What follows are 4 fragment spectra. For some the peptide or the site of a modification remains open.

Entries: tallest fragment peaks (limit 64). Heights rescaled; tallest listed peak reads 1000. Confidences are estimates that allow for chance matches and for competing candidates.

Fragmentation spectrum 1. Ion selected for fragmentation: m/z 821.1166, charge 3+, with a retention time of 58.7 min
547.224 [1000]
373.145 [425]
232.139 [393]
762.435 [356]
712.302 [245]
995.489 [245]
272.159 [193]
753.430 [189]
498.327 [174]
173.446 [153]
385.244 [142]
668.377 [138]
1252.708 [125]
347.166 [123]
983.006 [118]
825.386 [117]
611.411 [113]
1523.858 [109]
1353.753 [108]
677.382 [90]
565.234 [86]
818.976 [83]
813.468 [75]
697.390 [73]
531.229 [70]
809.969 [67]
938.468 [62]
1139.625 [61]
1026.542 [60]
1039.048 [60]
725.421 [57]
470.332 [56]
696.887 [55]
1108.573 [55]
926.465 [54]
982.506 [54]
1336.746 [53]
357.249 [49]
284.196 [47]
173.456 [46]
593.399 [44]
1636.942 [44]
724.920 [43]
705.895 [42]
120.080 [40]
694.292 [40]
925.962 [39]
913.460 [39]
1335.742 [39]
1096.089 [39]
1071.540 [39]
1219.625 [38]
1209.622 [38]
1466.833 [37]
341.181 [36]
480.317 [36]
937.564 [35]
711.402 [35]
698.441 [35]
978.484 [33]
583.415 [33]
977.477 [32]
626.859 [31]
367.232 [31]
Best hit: TGLLLLSDPDKVTIGLLFW[Dioxidation]DGR (prob. 0.90)
Ion assignments:
120.08,immonium F
232.14,y2
272.16,b3
284.20,internal-GLL
341.18,internal-PDK
347.17,y3
357.25,a4
367.23,b4-H2O
385.24,b4
470.33,a5
480.32,b5-H2O
498.33,b5
547.22,y4-H2O
565.23,y4
583.42,a6
593.40,b6-H2O
611.41,b6
626.86,b12^2+
668.38,b13-H2O^2+
677.38,b13^2+
694.29,y5-H2O
698.44,b7
712.30,y5
724.92,b14-H2O^2+
725.42,b14-H2O^2+ M+1
753.43,b15-H2O^2+
762.44,b15^2+
809.97,b16-H2O^2+
813.47,b8
818.98,b16^2+
825.39,y6
925.96,y16^2+
926.47,y16^2+ M+1
938.47,y7
977.48,y8-H2O
978.48,y8-H2O M+1
982.51,y17^2+
983.01,y17^2+ M+1
995.49,y8
1039.05,y18^2+
1108.57,y9
1209.62,y10
1252.71,b12
1335.74,b13-H2O
1336.75,b13-H2O M+1
1353.75,b13
1466.83,b14
1523.86,b15
1636.94,b16

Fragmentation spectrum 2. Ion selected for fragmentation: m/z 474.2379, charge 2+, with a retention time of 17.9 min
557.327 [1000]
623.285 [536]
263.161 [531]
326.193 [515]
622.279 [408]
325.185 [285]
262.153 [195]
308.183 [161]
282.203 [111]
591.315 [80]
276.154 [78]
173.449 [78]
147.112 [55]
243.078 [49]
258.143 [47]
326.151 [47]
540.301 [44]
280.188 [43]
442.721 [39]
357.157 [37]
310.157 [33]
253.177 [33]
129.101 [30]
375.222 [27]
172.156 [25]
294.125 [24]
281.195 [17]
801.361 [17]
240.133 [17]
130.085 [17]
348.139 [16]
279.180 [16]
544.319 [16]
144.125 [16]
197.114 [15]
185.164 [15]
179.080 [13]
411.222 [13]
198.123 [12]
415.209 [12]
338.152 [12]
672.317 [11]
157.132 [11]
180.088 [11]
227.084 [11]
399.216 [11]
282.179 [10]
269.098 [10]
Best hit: SQEDLVEK (prob. 0.25)
Ion assignments:
129.10,y1-H2O
130.09,y1-NH3
147.11,y1
258.14,y2-H2O
276.15,y2
375.22,y3
672.32,b6
801.36,b7

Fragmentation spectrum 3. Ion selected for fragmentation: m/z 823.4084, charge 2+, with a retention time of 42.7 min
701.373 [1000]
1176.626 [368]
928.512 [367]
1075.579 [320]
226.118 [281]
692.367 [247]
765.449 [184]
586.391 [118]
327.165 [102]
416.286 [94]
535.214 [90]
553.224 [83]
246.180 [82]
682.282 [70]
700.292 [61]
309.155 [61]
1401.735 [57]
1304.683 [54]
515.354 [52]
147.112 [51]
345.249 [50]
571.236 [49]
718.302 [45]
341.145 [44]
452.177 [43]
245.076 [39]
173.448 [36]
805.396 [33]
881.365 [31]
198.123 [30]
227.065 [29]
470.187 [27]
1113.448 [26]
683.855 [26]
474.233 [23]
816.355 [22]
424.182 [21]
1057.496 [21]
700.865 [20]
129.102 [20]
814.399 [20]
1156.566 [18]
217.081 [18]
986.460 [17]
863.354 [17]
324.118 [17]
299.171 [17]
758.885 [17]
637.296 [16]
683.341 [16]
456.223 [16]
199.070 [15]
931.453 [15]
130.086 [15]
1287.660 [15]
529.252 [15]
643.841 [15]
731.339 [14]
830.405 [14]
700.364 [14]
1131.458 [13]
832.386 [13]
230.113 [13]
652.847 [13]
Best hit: no confident match

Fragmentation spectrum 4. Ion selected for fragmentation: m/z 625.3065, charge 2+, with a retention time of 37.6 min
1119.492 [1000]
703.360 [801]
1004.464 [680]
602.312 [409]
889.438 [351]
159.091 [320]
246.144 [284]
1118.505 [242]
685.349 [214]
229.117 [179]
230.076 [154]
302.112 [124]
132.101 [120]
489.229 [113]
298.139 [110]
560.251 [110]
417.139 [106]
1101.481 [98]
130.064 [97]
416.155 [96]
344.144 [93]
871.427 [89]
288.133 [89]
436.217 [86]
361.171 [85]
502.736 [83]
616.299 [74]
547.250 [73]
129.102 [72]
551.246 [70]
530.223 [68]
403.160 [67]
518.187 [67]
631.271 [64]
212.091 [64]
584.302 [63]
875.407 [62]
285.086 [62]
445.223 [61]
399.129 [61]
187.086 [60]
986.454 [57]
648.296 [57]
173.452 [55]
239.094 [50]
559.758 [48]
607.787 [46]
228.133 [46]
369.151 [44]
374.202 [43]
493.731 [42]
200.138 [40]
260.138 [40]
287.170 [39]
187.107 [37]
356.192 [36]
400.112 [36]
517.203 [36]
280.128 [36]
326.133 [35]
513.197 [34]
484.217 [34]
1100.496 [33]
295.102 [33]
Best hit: KSASDLTWDNL (prob. 0.99)
Ion assignments:
132.10,y1
159.09,immonium W
228.13,y2-H2O
229.12,y2-NH3
230.08,internal-DN
246.14,y2
260.14,internal-TW-CO
287.17,b3
288.13,internal-TW
302.11,internal-WD
344.14,y3-NH3
356.19,b4-H2O
361.17,y3
374.20,b4
403.16,internal-TWD
416.16,internal-WDN
436.22,b8-H2O^2+
445.22,b8^2+
489.23,b5
493.73,b9-H2O^2+
502.74,b9^2+
517.20,internal-TWDN
530.22,y4-NH3
547.25,y4
551.25,b10-NH3^2+
559.76,b10^2+
584.30,b6-H2O
602.31,b6
616.30,p-H2O^2+
631.27,y5-NH3
648.30,y5
685.35,b7-H2O
703.36,b7
871.43,b8-H2O
889.44,b8
986.45,b9-H2O
1004.46,b9
1100.50,b10-H2O
1101.48,b10-NH3
1118.51,b10

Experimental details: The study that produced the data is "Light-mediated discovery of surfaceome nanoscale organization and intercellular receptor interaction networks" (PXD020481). Development of LUX-MS, a light-triggered singlet oxygen generator proximity-labelling method for mapping cell surface protein interactions. These runs are the in vitro calibration experiment: SOG-coupled human transferrin was illuminated or kept in the dark, with or without biocytin-hydrazide, to find the light-induced amino acid modifications and their capture by hydrazide. Proteins were proteolysed with trypsin. These are HCD spectra.